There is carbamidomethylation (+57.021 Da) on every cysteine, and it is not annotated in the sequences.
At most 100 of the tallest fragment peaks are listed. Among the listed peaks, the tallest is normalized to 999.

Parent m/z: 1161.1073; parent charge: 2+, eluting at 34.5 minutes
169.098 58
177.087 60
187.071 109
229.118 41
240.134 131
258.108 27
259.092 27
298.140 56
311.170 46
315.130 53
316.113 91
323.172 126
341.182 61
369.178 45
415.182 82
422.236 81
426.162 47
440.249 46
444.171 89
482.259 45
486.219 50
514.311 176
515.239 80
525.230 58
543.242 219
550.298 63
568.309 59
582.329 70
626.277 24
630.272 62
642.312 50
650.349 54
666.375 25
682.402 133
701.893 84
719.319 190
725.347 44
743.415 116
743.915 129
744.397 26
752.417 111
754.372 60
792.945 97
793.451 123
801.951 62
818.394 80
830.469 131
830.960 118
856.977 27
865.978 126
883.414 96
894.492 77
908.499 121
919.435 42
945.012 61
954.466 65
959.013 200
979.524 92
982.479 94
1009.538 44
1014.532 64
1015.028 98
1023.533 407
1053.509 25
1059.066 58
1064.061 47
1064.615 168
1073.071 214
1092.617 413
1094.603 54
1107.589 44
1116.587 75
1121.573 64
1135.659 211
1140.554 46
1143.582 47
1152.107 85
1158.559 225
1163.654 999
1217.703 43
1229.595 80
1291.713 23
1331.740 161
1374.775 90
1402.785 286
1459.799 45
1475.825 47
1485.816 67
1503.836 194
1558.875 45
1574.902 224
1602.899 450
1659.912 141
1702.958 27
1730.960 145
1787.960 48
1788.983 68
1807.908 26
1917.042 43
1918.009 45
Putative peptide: SAAKRPAPEAIAPAATVGAGEEVSA
ID confidence: 0.99
Mods: none
Chemical formula: C99H165N29O35
Theoretical neutral mass: 2320.2023 Da
Matched intensity: 78%
Protein: Large ribosomal subunit protein uL3 (rplC, Q0RRS1)
Protein's organism: Frankia alni
Peaks accounted for: int. PA at 169.10, y2 at 177.09, int. GE at 187.07, int. EV at 229.12, int. APA at 240.13, int. AGE at 258.11, int. EE at 259.09, int. APE at 298.14, int. APAA at 311.17, int. GAGE at 315.13, int. GEE at 316.11, b4-NH3 at 341.18, int. APEA at 369.18, int. GEEV at 415.18, int. PAATV at 440.25, int. PEAIA at 482.26, b5 at 514.31, b12++ at 582.33, b14++ at 666.38, b7 at 682.40, b15++ at 701.89, y8 at 719.32, b16-H2O++ at 743.42, b16-NH3++ at 743.92, b16++ at 752.42, b17-H2O++ at 792.95, b17-NH3++ at 793.45, b17++ at 801.95, y9 at 818.39, b18++ at 830.47, b19-H2O++ at 856.98, b19++ at 865.98, b20++ at 894.49, b9 at 908.50, y10 at 919.44, b21++ at 959.01, b10 at 979.52, b22-H2O++ at 1014.53, b22-NH3++ at 1015.03, b22++ at 1023.53, b23-H2O++ at 1064.06, a11 at 1064.62, b23++ at 1073.07, b11 at 1092.62, b24-H2O++ at 1107.59, b24++ at 1116.59, a12 at 1135.66, y13-H2O at 1140.55, parent-H2O++ at 1152.11, y13 at 1158.56, b12 at 1163.65, y14 at 1229.60, b14 at 1331.74, b15 at 1402.79, a16 at 1475.83, b16-H2O at 1485.82, b16 at 1503.84, a17 at 1574.90, b17 at 1602.90, b18 at 1659.91, a19 at 1702.96, b19 at 1730.96, b20 at 1787.96, y20 at 1807.91, b21 at 1917.04

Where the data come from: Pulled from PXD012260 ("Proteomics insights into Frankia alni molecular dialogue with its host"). Source species: Frankia alni ACN14a. Experimental condition: strain: ACN14a. Digestion of the proteins employed trypsin. The peptides were measured on Q Exactive.